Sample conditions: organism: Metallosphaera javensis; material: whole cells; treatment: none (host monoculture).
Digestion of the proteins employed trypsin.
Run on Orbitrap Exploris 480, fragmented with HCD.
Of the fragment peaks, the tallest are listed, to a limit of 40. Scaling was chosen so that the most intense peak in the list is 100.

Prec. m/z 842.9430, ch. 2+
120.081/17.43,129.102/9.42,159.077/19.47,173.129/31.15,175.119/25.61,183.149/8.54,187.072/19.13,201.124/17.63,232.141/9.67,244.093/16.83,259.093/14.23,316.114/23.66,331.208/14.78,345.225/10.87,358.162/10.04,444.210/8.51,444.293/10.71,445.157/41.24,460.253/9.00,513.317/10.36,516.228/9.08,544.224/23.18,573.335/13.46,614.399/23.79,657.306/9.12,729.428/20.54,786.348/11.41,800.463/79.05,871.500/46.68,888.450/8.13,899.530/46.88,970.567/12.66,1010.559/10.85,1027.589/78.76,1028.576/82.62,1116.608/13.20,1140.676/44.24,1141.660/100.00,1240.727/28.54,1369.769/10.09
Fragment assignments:
| m/z | ion |
|---|---|
| 175.119 | y1 |
| 232.141 | y2 |
| 345.225 | y3 |
| 444.293 | y4 |
| 614.399 | y6 |
| 729.428 | y7 |
| 800.463 | y8 |
| 899.530 | y9 |
| 1028.576 | y10 |
| 1141.660 | y11 |
| 1240.727 | y12 |
| 1369.769 | y13 |
| 187.072 | b2 |
| 316.114 | b3 |
| 445.157 | b4 |
| 544.224 | b5 |
| 657.306 | b6 |
| 786.348 | b7 |
| 1010.559 | y10-H2O |
| 159.077 | a2 |
| 516.228 | a5 |
| 259.093 | int(EE) |
| 358.162 | int(EEV) |
Peptide: DAEEVLEVADAVVLGR
Match probability: 99%
Mods: none
Calculated mass: 1683.8679 Da
Share of listed intensity explained: 64%